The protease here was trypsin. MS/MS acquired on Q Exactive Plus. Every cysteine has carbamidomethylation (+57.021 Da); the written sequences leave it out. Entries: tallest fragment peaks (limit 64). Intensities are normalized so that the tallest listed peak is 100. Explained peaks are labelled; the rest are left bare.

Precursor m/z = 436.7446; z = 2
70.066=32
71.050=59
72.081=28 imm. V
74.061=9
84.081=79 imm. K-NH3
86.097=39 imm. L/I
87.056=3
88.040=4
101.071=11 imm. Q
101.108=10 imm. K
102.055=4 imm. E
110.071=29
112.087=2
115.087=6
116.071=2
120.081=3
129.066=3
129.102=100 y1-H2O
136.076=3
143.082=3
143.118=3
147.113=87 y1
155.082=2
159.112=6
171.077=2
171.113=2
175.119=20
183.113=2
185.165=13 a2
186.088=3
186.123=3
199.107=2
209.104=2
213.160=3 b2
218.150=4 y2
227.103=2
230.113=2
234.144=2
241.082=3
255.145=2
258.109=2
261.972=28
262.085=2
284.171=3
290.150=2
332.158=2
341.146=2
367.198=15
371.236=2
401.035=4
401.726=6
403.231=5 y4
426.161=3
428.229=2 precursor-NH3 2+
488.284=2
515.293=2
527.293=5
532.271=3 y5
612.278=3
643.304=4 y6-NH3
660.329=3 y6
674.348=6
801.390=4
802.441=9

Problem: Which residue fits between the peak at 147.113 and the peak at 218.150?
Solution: Gap: 71.037 | Match: alanine (A) | Residue mass: 71.037

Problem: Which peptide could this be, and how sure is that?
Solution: VLQEGQAK
Posterior probability: 98%